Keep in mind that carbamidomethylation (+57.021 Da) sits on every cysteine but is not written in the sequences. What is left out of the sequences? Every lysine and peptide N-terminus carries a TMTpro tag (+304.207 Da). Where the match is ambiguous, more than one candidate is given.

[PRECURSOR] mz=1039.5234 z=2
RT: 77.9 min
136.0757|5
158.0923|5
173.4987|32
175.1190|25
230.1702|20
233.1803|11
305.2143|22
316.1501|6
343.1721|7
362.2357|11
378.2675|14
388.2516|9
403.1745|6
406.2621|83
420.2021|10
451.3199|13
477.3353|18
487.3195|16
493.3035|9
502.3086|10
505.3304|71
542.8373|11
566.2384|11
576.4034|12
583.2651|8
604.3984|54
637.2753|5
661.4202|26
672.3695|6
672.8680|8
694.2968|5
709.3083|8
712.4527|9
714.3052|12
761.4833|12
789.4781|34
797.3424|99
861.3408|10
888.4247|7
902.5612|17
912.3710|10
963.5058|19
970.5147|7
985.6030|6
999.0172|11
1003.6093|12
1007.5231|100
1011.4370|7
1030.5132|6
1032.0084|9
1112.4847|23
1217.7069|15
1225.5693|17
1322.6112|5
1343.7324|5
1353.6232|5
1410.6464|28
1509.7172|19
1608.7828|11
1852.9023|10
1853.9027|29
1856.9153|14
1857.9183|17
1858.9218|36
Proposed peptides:
#1 TVVGQITVDM[Oxidation]MYGGMR, probability 95%
#2 TVVGQITVDMM[Oxidation]YGGMR, probability 5%
Localization is not certain.
Monoisotopic mass: 2077.0331 Da
Error: -0.4 ppm
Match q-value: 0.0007
Precursor neutral mass: 2077.032 Da
Annotation (best match):
1007.5231,p-CH4SO^2
797.3424,y7-CH4SO
406.2621,b1
505.3304,b2
604.3984,b3
789.4781,b5
1410.6464,y13-CH4SO
661.4202,b4
175.1190,y1
1112.4847,y10-CH4SO
305.2143,intact tag
1509.7172,y14-CH4SO
477.3353,a2
902.5612,b6
1225.5693,y11-CH4SO
487.3195,b2-H2O
1217.7069,b9
378.2675,a1
714.3052,y6
1003.6093,b7
576.4034,a3
761.4833,a5
1608.7828,y15-CH4SO
566.2384,y5-NH3
420.2021,y4
912.3710,y8-CH4SO
861.3408,y7
583.2651,y5
1011.4370,y9-CH4SO
1030.5132,p-H2O^2
403.1745,y4-NH3
985.6030,b7-H2O
316.1501,int(TVD)
1353.6232,y12-CH4SO
136.0757,imm(Y)
158.0923,y1-NH3

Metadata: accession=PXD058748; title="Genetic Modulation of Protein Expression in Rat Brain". This one is from Rattus norvegicus. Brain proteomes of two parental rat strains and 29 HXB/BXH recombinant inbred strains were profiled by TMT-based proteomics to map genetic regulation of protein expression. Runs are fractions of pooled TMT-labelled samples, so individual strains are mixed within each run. Recorded for this sample: material: whole brain. The digestion used trypsin. These are HCD spectra acquired on Orbitrap Fusion.